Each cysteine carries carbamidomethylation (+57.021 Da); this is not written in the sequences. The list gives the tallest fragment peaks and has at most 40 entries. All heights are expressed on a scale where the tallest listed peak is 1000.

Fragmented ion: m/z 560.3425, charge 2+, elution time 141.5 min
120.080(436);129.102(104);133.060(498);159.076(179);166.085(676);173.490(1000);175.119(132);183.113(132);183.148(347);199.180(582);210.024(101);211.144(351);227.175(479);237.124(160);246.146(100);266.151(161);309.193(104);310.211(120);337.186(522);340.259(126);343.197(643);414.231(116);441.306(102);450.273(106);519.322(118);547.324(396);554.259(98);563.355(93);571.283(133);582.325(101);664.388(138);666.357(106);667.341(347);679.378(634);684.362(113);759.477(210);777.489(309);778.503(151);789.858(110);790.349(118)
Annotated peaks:
mz,ion
133.060,y1
199.180,a2
227.175,b2
246.146,y2
266.151,internal-PPA
337.186,internal-PPAA
340.259,b3
343.197,y3
414.231,y4
441.306,b4
450.273,internal-PAAPL
547.324,internal-PPAAPL
582.325,y6
679.378,y7
759.477,b8-18
777.489,b8
Call: LILTPPAAPLN [high, 99%]
Modified residues: none
Chemical formula: C53H90N12O14
Theoretical neutral mass: 1118.6699 Da
Precursor error: +0.4 ppm
Intensity explained: 49%
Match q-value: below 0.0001
Organism: Mus musculus
Measured neutral mass: 1118.670 Da
Stretches of unproven order: P6-A7

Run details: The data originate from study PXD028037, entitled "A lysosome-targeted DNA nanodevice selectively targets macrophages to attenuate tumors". Species sampled: Mus musculus. Proteolysis was carried out with trypsin. Measured on Orbitrap Fusion Lumos (HCD).